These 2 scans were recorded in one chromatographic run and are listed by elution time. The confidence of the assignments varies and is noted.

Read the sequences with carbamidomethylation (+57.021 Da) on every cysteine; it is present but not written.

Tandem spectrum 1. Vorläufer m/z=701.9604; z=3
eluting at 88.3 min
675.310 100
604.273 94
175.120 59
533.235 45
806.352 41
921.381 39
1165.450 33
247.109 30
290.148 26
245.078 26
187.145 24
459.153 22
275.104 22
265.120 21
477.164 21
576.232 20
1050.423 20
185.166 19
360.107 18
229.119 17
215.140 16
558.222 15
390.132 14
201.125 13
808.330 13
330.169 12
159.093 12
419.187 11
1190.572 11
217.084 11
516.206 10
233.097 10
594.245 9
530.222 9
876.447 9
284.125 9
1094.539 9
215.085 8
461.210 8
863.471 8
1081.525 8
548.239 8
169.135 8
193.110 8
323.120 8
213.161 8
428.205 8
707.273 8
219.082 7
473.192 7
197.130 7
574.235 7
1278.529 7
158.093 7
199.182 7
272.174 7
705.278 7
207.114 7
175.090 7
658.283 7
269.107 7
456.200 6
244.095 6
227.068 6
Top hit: EYN(+0.98)SVMTLDEDMAANEDR (prob. 0.98)
Modified residues: deamidation on N3
Formula: C84H130N22O37S2
Precursor mass error: +8.8 ppm
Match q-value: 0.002
Fragment assignments: y1-NH3 at 158.093; y1 at 175.120; internal TL-CO at 187.145; internal TL-H2O at 197.130; internal LD-CO at 201.125; internal MT-H2O at 215.085; internal TL at 215.140; internal DE-CO at 217.084; internal DE-H2O at 227.068; internal LD at 229.119; internal MT at 233.097; internal NE at 244.095; internal DE at 245.078; a2 at 265.120; b2-H2O at 275.104; y2 at 290.148; internal TLD at 330.169; internal DED at 360.107; b3-H2O at 390.132; y3 at 419.187; internal MTLD at 461.210; internal LDED at 473.192; b4-H2O at 477.164; y4-NH3 at 516.206; y4 at 533.235; b5-H2O at 576.232; b5 at 594.245; y5 at 604.273; y6-NH3 at 658.283; y6 at 675.310; b6-H2O at 707.273; y7 at 806.352; b7-H2O at 808.330; y8 at 921.381; y9 at 1050.423; y10 at 1165.450; y11 at 1278.529

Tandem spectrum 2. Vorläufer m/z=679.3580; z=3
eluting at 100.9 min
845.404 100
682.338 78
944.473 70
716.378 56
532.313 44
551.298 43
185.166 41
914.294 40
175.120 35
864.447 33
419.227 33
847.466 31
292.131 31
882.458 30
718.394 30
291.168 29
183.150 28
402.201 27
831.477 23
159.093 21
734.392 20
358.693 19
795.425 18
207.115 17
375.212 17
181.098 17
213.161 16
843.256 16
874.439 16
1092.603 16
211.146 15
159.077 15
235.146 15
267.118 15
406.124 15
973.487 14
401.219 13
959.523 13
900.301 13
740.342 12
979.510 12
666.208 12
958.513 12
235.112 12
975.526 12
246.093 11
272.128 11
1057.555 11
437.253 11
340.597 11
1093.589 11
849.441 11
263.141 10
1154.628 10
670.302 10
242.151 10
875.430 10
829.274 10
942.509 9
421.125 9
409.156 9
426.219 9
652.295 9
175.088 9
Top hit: unassigned

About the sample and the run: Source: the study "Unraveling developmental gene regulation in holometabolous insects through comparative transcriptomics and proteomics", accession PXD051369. The sample is from Bombyx mori. Proteolytic enzyme: trypsin. Acquisition details: instrument Orbitrap Exploris 480, fragmentation HCD.